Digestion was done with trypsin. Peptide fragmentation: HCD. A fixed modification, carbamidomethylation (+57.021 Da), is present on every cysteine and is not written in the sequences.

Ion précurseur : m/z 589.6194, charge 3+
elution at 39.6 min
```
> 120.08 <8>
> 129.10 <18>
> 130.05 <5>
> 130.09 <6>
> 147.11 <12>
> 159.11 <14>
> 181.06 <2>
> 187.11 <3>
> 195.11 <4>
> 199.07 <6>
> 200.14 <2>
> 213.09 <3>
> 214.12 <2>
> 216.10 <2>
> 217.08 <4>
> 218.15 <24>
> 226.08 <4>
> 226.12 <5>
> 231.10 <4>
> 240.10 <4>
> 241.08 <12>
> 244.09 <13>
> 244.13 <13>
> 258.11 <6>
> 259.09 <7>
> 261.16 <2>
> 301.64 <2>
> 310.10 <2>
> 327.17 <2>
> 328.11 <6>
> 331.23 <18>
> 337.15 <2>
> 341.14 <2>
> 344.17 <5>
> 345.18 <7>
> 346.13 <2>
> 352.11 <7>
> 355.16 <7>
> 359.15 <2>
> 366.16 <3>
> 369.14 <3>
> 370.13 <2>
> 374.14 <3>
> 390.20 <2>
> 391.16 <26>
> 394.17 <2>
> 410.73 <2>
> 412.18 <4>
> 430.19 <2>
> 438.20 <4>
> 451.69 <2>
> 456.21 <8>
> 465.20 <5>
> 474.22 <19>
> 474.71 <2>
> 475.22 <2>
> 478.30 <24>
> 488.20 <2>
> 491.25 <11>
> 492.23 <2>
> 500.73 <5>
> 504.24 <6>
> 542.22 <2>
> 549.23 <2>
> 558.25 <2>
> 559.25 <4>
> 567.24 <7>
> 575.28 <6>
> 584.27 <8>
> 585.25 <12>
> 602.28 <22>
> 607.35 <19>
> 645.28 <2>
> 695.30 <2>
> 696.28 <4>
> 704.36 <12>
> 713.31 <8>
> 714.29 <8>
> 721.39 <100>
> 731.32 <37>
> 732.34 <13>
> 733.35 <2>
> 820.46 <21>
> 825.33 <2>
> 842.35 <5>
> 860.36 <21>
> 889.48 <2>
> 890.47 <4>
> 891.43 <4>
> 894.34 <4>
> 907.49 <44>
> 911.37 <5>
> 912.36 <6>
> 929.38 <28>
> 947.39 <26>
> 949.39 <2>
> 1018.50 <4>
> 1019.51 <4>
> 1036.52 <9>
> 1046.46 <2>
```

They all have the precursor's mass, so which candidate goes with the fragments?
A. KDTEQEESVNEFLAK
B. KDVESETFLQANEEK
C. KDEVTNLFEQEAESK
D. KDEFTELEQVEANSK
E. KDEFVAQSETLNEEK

It's A: KDTEQEESVNEFLAK.

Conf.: secure
Peak annotations: immonium F = 120.08, y1-H2O = 129.10, y1-NH3 = 130.09, y1 = 147.11, internal-SV-CO = 159.11, internal-SV = 187.11, internal-DT-H2O = 199.07, y2-H2O = 200.14, internal-TE-H2O = 213.09, internal-VN = 214.12, internal-NE-CO = 216.10, internal-DT = 217.08, y2 = 218.15, internal-NE-H2O = 226.08, b2-H2O = 226.12, internal-TE = 231.10, internal-EQ-H2O = 240.10, internal-EE-H2O = 241.08, internal-NE = 244.09, b2 = 244.13, internal-EQ = 258.11, internal-EE = 259.09, internal-FL = 261.16, b5 2+ = 301.64, b3-H2O = 327.17, internal-DTE-H2O = 328.11, y3 = 331.23, internal-TEQ-H2O = 341.14, b3 = 345.18, internal-DTE = 346.13, internal-TEQ = 359.15, b6 2+ = 366.16, internal-EFL = 390.20, internal-NEF = 391.16, y7 2+ = 410.73, internal-ESVN = 430.19, b4-H2O = 456.21, b8-H2O 2+ = 465.20, b4 = 474.22, y4 = 478.30, internal-TEQE = 488.20, internal-NEFL = 504.24, b5-H2O = 584.27, b5-NH3 = 585.25, b5 = 602.28, y5 = 607.35, b11 2+ = 645.28, y6-NH3 = 704.36, b6-H2O = 713.31, b6-NH3 = 714.29, y6 = 721.39, b6 = 731.32, y7 = 820.46, b7-H2O = 842.35, b7 = 860.36, y8-H2O = 889.48, y8-NH3 = 890.47, y8 = 907.49, b8-H2O = 929.38, b8 = 947.39, b9 = 1046.46